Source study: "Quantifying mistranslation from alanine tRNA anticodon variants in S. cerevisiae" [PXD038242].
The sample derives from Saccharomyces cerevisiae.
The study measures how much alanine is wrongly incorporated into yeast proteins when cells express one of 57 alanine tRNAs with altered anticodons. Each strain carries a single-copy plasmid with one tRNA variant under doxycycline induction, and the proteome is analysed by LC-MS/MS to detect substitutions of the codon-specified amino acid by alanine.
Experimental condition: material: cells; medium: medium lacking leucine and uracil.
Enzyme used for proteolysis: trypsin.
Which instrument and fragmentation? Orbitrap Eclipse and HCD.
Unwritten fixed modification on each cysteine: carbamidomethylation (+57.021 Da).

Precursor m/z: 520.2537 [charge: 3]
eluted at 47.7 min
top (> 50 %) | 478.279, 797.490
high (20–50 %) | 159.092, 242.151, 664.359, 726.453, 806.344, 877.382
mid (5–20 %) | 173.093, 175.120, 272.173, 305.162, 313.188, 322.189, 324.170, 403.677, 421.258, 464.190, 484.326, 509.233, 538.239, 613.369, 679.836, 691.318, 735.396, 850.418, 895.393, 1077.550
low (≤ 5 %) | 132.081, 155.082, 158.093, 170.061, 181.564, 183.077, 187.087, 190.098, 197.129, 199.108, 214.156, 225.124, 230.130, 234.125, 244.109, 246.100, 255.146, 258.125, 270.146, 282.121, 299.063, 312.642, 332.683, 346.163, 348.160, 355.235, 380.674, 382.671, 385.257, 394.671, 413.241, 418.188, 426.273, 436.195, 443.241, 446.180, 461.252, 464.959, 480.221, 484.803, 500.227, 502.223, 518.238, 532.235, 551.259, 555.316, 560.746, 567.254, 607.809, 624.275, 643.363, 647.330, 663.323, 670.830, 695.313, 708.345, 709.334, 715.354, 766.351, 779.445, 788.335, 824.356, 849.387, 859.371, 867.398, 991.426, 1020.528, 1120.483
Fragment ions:
y1 +R	175.12
y2 +F	322.19
y3 +V	421.26
y4 +G	478.28
y5 +W	664.36
y5^2	332.68
y6 +A	735.40
y7 +D	850.42
y8 +K(+42.01)	1020.53
y9 +G	1077.55
y10^2 +H	607.81
y12^2 +GS	679.84
y13^2 +A	715.35
b7	709.33
b8 +D	824.36
b9 +A	895.39
y1-NH3	158.09
y2-NH3	305.16
y4-NH3	461.25
y5-NH3	647.33
y5-NH3^2	324.17
y12-H2O^2	670.83
b2-H2O	183.08
b5-H2O	464.19
b7-H2O	691.32
b7-H2O^2	346.16
b8-H2O	806.34
b8-H2O^2	403.68
b9-H2O	877.38
b10-H2O^2	532.24
b11-H2O	1120.48
b11-H2O^2	560.75
a2	173.09
a9	867.40
internal AW-CO	230.13
internal WG	244.11
internal AW	258.13
internal GSH	282.12
internal HGK(+42.01)D	480.22
imm W	159.09
Peptide candidates:
1) EAGSHGK(+42.01)DAWGVFR: secure
Elemental formula: C69H99N21O21; Intensity explained: 61%; Bond coverage: 12 of 13; Protein match: Serine--tRNA ligase, cytoplasmic (SES1, P07284); Location: 281-294; Species: Saccharomyces cerevisiae; Precursor neutral mass: 1557.739 Da